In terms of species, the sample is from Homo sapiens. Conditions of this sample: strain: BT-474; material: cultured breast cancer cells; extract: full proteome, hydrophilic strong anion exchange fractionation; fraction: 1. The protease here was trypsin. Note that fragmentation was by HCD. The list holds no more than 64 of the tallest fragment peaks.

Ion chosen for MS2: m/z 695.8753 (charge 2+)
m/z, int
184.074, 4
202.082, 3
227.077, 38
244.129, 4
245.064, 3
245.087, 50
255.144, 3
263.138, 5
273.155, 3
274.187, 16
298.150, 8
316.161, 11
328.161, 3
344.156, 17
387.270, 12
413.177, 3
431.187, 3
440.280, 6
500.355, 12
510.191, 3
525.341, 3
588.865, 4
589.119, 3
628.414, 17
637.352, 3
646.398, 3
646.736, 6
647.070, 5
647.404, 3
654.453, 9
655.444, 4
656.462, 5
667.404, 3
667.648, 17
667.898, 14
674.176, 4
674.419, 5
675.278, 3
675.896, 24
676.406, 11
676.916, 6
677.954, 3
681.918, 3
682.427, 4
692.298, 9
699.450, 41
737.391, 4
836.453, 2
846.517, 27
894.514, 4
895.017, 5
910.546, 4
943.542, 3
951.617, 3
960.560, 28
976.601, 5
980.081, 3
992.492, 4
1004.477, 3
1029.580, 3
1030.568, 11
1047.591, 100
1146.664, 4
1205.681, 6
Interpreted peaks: 1047.591: y9; 245.087: b3; 699.450: y6; 227.077: b3-H2O; 960.560: y8; 846.517: y7; 344.156: b4; 628.414: y5; 274.187: y2; 387.270: y3; 500.355: y4; 1030.568: y9-NH3; 316.161: a4; 692.298: b7; 1146.664: y10; 682.427: y6-NH3; 244.129: internal SGV; 431.187: b5; 202.082: internal SN; 413.177: b5-H2O; 637.352: y12-NH3²⁺; 1004.477: b10; 943.542: y8-NH3; 675.278: b7-NH3; 1029.580: y9-H2O
First choice: (carb)-GSGVSNFAQLIVR, 0.99
PTMs: carbamylation on the N-terminus
Monoisotopic mass: 1389.7365 Da
Cleavages seen: 9 of 12
Protein match: Receptor-type tyrosine-protein phosphatase kappa (PTPRK, Q15262)
Residues: 277-289
Stretches of unproven order: G1-G3, V12-R13